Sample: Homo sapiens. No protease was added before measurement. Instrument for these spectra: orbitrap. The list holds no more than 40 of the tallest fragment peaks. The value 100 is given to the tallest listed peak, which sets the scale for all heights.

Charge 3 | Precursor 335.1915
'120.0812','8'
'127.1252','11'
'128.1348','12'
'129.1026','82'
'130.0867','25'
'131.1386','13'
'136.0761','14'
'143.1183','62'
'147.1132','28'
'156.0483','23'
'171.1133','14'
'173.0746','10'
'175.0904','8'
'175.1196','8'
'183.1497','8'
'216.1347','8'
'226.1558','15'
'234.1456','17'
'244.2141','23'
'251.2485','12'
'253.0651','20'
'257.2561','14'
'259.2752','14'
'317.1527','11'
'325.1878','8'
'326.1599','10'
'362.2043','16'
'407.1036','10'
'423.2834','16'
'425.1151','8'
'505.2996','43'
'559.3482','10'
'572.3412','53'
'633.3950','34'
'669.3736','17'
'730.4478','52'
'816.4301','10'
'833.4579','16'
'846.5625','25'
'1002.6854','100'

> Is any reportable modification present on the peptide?
No reportable modification.

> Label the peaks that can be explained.
147.1132 y1 | 234.1456 y2 | 505.2996 y5 | 633.3950 y6 | 730.4478 y7 | 833.4579 y8 | 171.1133 b2 | 669.3736 b7 | 129.1026 y1-H2O | 130.0867 y1-NH3 | 216.1347 y2-H2O | 816.4301 y8-NH3 | 143.1183 a2

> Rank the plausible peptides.
1. AVCPKGITSK (confidence 99%)

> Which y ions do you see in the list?
y1, y2, y5, y6, y7 and y8.

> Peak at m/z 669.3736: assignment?
The ion at m/z 669.3736 is b7, corresponding to the first 7 residues (AVCPKGI), charge 1+.

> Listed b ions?
b2 and b7.